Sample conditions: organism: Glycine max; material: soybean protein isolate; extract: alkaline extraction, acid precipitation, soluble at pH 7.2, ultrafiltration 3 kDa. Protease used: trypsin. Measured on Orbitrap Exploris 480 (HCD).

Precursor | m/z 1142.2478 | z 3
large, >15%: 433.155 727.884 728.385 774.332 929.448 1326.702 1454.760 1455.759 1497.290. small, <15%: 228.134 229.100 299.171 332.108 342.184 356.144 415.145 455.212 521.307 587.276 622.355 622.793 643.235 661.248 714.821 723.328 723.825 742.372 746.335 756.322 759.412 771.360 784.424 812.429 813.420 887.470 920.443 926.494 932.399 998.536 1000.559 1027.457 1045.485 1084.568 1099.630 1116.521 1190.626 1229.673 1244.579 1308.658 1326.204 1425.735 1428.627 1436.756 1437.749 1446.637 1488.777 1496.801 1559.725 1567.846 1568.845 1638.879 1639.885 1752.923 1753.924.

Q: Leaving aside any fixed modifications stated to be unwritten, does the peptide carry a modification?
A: Yes, the peptide is modified: deamidation on N2 and deamidation on N14.

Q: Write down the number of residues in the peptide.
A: A total of 32 residues.

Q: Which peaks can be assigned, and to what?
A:
mz,ion
521.307,y4
622.355,y5
759.412,y6
887.470,y7
1000.559,y8
1099.630,y9
1454.760,y12
727.884,y12^2
1567.846,y13
784.424,y13^2
1638.879,y14
1752.923,y15
1190.626,y22^2
1326.204,y25^2
1496.801,y28^2
332.108,b3
433.155,b4
661.248,b6
774.332,b7
932.399,b9
1045.485,b10
1116.521,b11
1244.579,b13
1446.637,b15
1559.725,b16
1436.756,y12-H2O
415.145,b4-H2O
643.235,b6-H2O
756.322,b7-H2O
1428.627,b15-H2O
746.335,a7
228.134,int LN
229.100,int PM
299.171,int LNA
342.184,int PMI
356.144,int PEE
455.212,int PEEV
728.385,y12^2+i
1326.702,y25^2+i
1437.749,y12-H2O+i
1455.759,y12+i
1568.845,y13+i
1639.885,y14+i
1753.924,y15+i

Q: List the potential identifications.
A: TN[Deamidated]DTPMIGTLAGAN[Deamidated]SLLNALPEEVIQHTFNLK (confidence 95%)

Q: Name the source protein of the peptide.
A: Glycinin G1 (GY1, P04776, Glycine max), residues 436 to 467.

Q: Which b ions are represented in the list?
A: b3, b4, b6, b7, b9, b10, b11, b13, b15 and b16.

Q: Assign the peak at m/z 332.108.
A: The annotation at m/z 332.108 is b3, which stands for the first 3 residues (TND), charge 1+.

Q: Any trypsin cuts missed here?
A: Zero.